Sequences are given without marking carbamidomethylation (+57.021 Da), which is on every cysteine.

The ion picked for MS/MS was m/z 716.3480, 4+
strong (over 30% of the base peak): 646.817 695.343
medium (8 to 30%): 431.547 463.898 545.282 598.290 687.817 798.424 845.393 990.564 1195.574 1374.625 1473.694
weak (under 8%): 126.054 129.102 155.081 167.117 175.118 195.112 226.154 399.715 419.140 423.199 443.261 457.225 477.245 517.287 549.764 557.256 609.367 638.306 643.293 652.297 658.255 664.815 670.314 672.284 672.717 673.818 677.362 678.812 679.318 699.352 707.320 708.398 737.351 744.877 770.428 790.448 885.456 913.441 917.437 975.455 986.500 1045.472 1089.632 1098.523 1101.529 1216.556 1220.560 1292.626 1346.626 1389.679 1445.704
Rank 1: SRGPFPGVSTDDSAVPPPGGAPHFGHYR
Reliability: 0.99
Mods: none
Formula: C128H184N38O38
Theoretical neutral mass: 2861.3634 Da
Mass error: -0.2 ppm
Intensity explained: 81%
Cleavages seen: 15 of 27
From protein: E3 ubiquitin-protein ligase ZNRF1 (ZNRF1, Q8ND25)
Protein positions: 11-38
Precursor neutral mass: 2861.363 Da
Order not shown by the fragments: S1-F5, P6-G7, G19-A21, P22-Y27
Fragment ions:
695.34	y13^2
646.82	y12^2
598.29	y11^2
463.90	y13^3
1195.57	y11
545.28	b5
1374.63	b14
798.42	b8
1473.69	b15
687.82	b14^2
431.55	y12^3
913.44	y7
679.32	b14-18^2 iso1
678.81	b14-18^2
643.29	b13-18^2
652.30	b13^2
1292.63	y12
737.35	b15^2
1445.70	a15
744.88	y14^2
195.11	int(PP)
885.46	b9
1216.56	b12
1346.63	a14
1101.53	b11
770.43	a8
1389.68	y13
549.76	y10^2
638.31	y12-17^2
557.26	int(PGVSTD)
399.72	b8^2
175.12	y1
419.14	int(STDD)
155.08	int(GP)
699.35	b7
986.50	b10
1098.52	y10
457.23	y7^2
517.29	a5
477.25	int(PPPGGA)
167.12	int(PP-28)

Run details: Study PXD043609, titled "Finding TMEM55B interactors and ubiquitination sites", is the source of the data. The sample was prepared from Homo sapiens. Conditions of this sample: strain: U2OS; material: cells; genotype: overexpression of TMEM55B-GFP; extract: GFP immunoprecipitation, gel bands. Protein digestion was performed with trypsin. Spectra from Orbitrap Fusion Lumos, fragmentation method HCD.